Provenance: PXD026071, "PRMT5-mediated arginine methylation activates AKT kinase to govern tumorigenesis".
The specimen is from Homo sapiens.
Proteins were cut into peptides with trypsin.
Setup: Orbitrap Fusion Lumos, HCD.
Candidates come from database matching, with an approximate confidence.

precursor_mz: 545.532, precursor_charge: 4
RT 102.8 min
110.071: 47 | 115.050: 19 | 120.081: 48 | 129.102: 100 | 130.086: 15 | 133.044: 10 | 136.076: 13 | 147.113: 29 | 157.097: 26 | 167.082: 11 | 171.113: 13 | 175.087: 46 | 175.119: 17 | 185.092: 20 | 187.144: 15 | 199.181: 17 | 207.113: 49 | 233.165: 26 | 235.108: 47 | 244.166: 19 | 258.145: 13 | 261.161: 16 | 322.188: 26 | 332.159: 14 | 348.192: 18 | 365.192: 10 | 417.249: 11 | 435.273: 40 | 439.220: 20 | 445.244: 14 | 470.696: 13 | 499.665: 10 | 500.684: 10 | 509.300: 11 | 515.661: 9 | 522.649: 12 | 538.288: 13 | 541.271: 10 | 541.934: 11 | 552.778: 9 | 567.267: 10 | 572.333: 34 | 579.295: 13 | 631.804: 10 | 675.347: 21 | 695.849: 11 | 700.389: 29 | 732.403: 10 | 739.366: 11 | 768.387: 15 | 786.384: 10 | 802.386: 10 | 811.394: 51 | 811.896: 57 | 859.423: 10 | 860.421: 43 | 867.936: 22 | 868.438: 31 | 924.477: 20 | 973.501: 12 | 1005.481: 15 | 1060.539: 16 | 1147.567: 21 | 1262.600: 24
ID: PSFLLSGSKDSSLC[Carbamidomethyl]QHLFR
Assignment confidence: 99%
Mods: carbamidomethylation on C14; Theoretical neutral mass: 2178.0892 Da; Source protein: GATOR2 complex protein WDR24 (WDR24, Q96S15); Position in protein: 311-329; Species: Homo sapiens; Precursor neutral mass: 2178.099 Da; Order taken from the database: P1-S2, S6-G7
Fragment ions: Imm-H (110.071), Imm-F (120.081), Imm-C(cam) (133.044), a2+ (157.097), b2-H2O+ (167.082), y1+ (175.119), b2+ (185.092), internal-SF-CO (207.113), internal-FL-CO (233.165), internal-SF (235.108), internal-LSG (258.145), internal-FL (261.161), y2+ (322.188), b3+ (332.159), internal-SFL (348.192), a4+ (417.249), y3+ (435.273), b4+ (445.244), y14+++ (541.271), y4+ (572.333), y10++ (631.804), y11++ (695.849), y5+ (700.389), y12++ (739.366), y14-H2O++ (802.386), y14++ (811.394), y14++ 13C (811.896), y15-NH3++ (859.423), y6+ (860.421), y15++ (867.936), y15++ 13C (868.438), y16++ (924.477), y7+ (973.501), y8+ (1060.539), y9+ (1147.567), y10+ (1262.600)